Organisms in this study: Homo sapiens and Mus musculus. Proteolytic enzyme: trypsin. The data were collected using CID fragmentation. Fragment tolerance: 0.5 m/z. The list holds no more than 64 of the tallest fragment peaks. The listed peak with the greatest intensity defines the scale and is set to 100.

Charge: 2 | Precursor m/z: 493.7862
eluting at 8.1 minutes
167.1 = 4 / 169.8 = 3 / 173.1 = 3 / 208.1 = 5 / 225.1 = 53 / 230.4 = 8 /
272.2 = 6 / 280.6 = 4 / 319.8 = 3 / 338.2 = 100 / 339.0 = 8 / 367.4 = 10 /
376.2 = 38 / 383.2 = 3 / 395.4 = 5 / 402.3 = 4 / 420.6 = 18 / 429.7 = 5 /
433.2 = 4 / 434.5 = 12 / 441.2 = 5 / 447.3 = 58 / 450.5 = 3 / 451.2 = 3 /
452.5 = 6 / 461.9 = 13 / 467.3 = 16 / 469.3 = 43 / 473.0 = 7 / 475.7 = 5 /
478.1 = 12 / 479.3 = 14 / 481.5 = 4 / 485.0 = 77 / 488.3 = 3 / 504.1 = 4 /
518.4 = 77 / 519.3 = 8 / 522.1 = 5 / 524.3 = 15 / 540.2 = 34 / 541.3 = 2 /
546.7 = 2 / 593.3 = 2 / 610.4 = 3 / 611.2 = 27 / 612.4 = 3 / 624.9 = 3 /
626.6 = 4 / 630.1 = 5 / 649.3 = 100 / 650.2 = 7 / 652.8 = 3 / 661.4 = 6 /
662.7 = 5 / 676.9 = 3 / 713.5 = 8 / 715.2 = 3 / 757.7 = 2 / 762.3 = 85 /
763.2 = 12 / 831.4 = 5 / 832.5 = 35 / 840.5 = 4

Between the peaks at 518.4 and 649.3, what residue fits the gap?
The observed gap, 130.9, agrees with the residue mass of methionine (M), 131.0.

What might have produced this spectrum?
SHIMAAK[TMT6plex] (prob. 99%)

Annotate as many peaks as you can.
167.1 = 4 ? / 169.8 = 3 ? / 173.1 = 3 ? / 208.1 = 5 ? / 225.1 = 53 b(2) / 230.4 = 8 ? /
272.2 = 6 ? / 280.6 = 4 ? / 319.8 = 3 ? / 338.2 = 100 b(3) / 339.0 = 8 ? / 367.4 = 10 ? /
376.2 = 38 y(1) / 383.2 = 3 ? / 395.4 = 5 ? / 402.3 = 4 ? / 420.6 = 18 ? / 429.7 = 5 ? /
433.2 = 4 ? / 434.5 = 12 ? / 441.2 = 5 ? / 447.3 = 58 y(2) / 450.5 = 3 ? / 451.2 = 3 b(4)-H2O /
452.5 = 6 ? / 461.9 = 13 ? / 467.3 = 16 ? / 469.3 = 43 b(4) / 473.0 = 7 ? / 475.7 = 5 ? /
478.1 = 12 ? / 479.3 = 14 ? / 481.5 = 4 ? / 485.0 = 77 p-H2O 2+ / 488.3 = 3 ? / 504.1 = 4 ? /
518.4 = 77 y(3) / 519.3 = 8 y(3) iso1 / 522.1 = 5 b(5)-H2O / 524.3 = 15 ? / 540.2 = 34 b(5) / 541.3 = 2 b(5) iso1 /
546.7 = 2 ? / 593.3 = 2 b(6)-H2O / 610.4 = 3 ? / 611.2 = 27 b(6) / 612.4 = 3 ? / 624.9 = 3 ? /
626.6 = 4 ? / 630.1 = 5 ? / 649.3 = 100 y(4) / 650.2 = 7 y(4) iso1 / 652.8 = 3 ? / 661.4 = 6 ? /
662.7 = 5 ? / 676.9 = 3 ? / 713.5 = 8 ? / 715.2 = 3 ? / 757.7 = 2 ? / 762.3 = 85 y(5) /
763.2 = 12 y(5) iso1 / 831.4 = 5 ? / 832.5 = 35 ? / 840.5 = 4 ?

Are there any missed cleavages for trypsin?
No missed sites.

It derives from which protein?
T-complex protein 1 subunit epsilon (CCT5, P48643, Homo sapiens), residues 36 to 42; number of other genes with the same peptide: 1.

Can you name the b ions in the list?
b2, b3, b4, b5 and b6.

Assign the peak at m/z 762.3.
m/z 762.3 = y(5); the last 5 residues (IMAAK), charge 1+.